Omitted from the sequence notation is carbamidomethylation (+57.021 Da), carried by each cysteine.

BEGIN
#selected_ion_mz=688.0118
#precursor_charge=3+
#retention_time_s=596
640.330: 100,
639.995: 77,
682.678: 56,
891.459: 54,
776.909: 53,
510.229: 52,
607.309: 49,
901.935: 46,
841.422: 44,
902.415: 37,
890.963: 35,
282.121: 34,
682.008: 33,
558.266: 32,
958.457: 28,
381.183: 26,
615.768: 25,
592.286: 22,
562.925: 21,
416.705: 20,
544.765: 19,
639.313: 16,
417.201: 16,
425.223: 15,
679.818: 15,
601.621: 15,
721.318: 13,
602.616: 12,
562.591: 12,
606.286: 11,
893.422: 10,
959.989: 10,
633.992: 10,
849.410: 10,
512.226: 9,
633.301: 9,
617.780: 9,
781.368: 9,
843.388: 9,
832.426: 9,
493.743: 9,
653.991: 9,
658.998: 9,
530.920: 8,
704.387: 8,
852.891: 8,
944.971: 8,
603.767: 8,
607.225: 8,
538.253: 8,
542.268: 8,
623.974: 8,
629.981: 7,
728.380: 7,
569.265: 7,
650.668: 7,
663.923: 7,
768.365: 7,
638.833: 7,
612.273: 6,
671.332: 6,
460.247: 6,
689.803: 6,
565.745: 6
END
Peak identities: 704.387: y7, 607.309: y11 2+, 728.380: y13 2+, 776.909: y14 2+, 841.422: y15 2+, 890.963: y16 2+, 639.995: y17 3+, 658.998: y18 3+, 282.121: b3, 381.183: b4, 510.229: b5, 721.318: b7, 849.410: b8, 425.223: b8 2+, 493.743: b9 2+, 558.266: b10 2+, 615.768: b11 2+, 679.818: b12 2+, 901.935: b17 2+, 958.457: b18 2+, 832.426: y15-H2O 2+, 416.705: b8-NH3 2+, 843.388: b16-H2O 2+, 893.422: b17-NH3 2+, 682.008: precursor-H2O 3+, 640.330: y17 3+ isotope, 891.459: y16 2+ isotope
Best candidate: SGHVEPNKHEDKNSGSVLK
Chance of being right: 0.99
Modified residues: none
Monoisotopic mass: 2061.0239 Da
Precursor error: -5.0 ppm
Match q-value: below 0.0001
Measured neutral mass: 2061.014 Da

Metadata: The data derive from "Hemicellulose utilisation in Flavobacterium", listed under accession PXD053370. organism=Flavobacterium sp. F52. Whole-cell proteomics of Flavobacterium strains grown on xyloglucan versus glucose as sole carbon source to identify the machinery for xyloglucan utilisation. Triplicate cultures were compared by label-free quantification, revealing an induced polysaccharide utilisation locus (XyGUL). Experimental condition: strain: DSM2064 (UW101); material: whole cells; medium: minimal A medium with xyloglucan. Digestion was done with trypsin. Measured on Orbitrap Fusion.